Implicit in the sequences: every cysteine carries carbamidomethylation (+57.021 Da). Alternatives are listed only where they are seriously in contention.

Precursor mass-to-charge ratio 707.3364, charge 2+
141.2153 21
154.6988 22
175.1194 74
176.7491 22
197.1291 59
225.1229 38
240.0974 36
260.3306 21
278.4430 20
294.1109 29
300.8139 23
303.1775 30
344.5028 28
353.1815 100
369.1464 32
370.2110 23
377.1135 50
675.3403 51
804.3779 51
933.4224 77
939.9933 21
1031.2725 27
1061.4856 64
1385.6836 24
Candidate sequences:
1) (-17.03)-QIQQEEDEKQR (99%)
Modified residues: cyclisation to pyroglutamate on the N-terminus
Molecular formula: C57H92N18O24
Error: +3.6 ppm
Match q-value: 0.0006
Residues whose order the peaks leave open: Q1-I2, D7-K9
Assigned peaks:
ion	m/z
y1+	175.1194
y2+	303.1775
y5+	675.3403
y6+	804.3779
y7+	933.4224
y8+	1061.4856
b2+	225.1229
b3+	353.1815
a2+	197.1291
internal IQQ	370.2110

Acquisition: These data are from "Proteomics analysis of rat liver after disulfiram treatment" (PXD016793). The sample was obtained from Rattus norvegicus. Sample conditions: strain: Sprague-Dawley; material: liver; treatment: none (standard diet alone); dose: 0 mg/kg body weight; medium: standard diet; time: 12 weeks. The sample was digested using trypsin. Data were collected with HCD fragmentation on Q Exactive.